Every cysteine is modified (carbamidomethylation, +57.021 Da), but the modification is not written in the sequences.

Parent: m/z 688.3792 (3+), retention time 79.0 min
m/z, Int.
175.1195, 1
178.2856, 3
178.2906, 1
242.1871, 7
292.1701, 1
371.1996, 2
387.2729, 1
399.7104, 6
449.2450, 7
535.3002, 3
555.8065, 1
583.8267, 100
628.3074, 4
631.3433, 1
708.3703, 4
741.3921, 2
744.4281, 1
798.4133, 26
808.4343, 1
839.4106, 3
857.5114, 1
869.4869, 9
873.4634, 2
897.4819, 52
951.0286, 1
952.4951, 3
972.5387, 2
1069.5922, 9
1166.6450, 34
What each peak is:
  175.1195 y_1
  387.2729 y_3
  631.3433 y_5
  744.4281 y_6
  857.5114 y_7
  972.5387 y_8
  1069.5922 y_9
  535.3002 y_9²⁺
  1166.6450 y_10
  583.8267 y_10²⁺
  628.3074 b_6
  741.3921 b_7
  371.1996 b_7²⁺
  798.4133 b_8
  399.7104 b_8²⁺
  897.4819 b_9
  449.2450 b_9²⁺
  869.4869 a_9
Sequence: RAEAEALGVPPDLIEDVLR
Estimated confidence: 99%
Protein match: T-protein (tyrA, P07023) | Protein's organism: Escherichia coli | Order not shown by the fragments: R1-A6, E15-D16, V17-L18

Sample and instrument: The sample was taken from Escherichia coli. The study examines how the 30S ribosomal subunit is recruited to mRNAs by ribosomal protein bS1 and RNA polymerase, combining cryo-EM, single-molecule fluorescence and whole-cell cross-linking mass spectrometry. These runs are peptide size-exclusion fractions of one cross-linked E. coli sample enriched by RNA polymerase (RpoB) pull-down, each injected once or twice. Sample details: fraction: peptide SEC fraction 8. Proteolysis: trypsin. Which instrument and fragmentation? Orbitrap Fusion Lumos and HCD.